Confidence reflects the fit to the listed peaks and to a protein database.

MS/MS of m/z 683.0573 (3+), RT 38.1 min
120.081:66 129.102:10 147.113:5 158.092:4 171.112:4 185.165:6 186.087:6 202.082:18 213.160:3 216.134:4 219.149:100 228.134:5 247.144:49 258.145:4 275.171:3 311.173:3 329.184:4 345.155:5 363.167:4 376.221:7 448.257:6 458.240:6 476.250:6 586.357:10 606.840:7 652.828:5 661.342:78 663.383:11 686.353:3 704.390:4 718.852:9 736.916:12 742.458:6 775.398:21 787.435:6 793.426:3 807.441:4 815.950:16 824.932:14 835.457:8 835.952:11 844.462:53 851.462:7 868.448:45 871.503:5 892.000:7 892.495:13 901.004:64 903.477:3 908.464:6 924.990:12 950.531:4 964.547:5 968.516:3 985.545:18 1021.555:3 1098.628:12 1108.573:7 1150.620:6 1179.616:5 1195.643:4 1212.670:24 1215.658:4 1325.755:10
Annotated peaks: 147.113 -> y1 | 275.171 -> y2 | 376.221 -> y3 | 586.357 -> y5 | 742.458 -> y6 | 871.503 -> y7 | 985.545 -> y8 | 1098.628 -> y9 | 1212.670 -> y10 | 606.840 -> y10++ | 1325.755 -> y11 | 663.383 -> y11++ | 736.916 -> y12++ | 787.435 -> y13++ | 815.950 -> y14++ | 844.462 -> y15++ | 901.004 -> y16++ | 950.531 -> y17++ | 247.144 -> b2 | 129.102 -> y1-H2O | 258.145 -> y2-NH3 | 968.516 -> y8-NH3 | 1195.643 -> y10-NH3 | 807.441 -> y14-NH3++ | 835.952 -> y15-NH3++ | 892.000 -> y16-H2O++ | 892.495 -> y16-NH3++ | 219.149 -> a2 | 171.112 -> LG internal | 185.165 -> VL-CO internal | 213.160 -> VL internal | 228.134 -> LN internal | 329.184 -> LGGT internal | 363.167 -> GGTF internal | 476.250 -> TFLN internal | 120.081 -> imm F
Peptide matches: {"FVLGGTFLNLNERPLTQK": 0.90}
Mods: none
Elemental formula: C94H151N25O26
Theoretical neutral mass: 2046.1262 Da
Share of listed intensity explained: 66%
Bond coverage: 16 of 17
Protein: Gliding motility protein SprA N-terminal domain-containing protein (Celly_1877, F0RCK3)
Organism: Cellulophaga lytica
Residues whose order the peaks leave open: P14-L15

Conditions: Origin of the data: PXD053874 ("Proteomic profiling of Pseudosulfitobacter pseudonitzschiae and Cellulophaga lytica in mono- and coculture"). The study's record names Cellulophaga lytica and Pseudosulfitobacter pseudonitzschiae. Digestion was done with trypsin. Spectra were recorded on Orbitrap Exploris 480 using HCD fragmentation.